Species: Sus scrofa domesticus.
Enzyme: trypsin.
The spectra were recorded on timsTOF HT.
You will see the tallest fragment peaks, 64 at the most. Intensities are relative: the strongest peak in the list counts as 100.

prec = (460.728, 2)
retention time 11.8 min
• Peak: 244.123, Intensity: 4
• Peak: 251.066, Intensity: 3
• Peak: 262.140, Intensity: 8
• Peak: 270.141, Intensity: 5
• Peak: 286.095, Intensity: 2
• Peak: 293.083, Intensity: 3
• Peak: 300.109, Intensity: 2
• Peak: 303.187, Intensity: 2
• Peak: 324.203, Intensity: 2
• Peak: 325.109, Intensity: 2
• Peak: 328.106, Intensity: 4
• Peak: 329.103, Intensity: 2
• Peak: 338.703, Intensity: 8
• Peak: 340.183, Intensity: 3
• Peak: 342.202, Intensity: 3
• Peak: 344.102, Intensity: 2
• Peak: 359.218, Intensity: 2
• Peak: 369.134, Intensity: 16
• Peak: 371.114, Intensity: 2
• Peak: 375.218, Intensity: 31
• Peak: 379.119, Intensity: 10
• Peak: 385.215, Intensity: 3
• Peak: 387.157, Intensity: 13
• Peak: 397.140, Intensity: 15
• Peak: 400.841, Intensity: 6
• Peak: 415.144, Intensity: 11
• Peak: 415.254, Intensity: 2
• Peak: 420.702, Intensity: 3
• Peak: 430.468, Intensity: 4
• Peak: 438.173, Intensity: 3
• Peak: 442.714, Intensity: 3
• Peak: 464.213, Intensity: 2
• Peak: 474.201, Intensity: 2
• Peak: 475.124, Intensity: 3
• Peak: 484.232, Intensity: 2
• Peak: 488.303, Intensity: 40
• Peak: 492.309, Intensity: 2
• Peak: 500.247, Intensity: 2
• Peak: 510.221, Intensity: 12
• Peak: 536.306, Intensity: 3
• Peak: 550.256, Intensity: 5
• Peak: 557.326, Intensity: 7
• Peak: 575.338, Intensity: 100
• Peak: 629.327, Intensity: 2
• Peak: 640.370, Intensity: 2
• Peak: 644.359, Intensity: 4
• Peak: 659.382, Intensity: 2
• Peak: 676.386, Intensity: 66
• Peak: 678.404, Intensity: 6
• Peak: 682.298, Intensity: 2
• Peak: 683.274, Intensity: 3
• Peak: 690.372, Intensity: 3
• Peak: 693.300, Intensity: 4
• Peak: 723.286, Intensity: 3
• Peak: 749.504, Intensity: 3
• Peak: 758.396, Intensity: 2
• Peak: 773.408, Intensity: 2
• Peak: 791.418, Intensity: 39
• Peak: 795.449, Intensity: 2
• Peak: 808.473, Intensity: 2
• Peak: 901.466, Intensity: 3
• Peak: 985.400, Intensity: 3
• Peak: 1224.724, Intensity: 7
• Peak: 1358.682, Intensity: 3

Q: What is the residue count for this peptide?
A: 8 residues in total.

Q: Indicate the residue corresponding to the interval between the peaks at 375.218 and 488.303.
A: That is a gap of 113.085, so it matches leucine or isoleucine (L/I) (residue mass 113.084).

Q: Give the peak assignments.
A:
262.14	y2 +DK
375.22	y3 +L
488.30	y4 +L
575.34	y5 +S
676.39	y6 +T
338.70	y6^2
791.42	y7 +D
557.33	y5-H2O
773.41	y7-H2O
415.14	b4-H2O
342.20	LLD internal
415.25	TSLL internal

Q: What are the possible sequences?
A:
1. EDTSLLDK (0.99)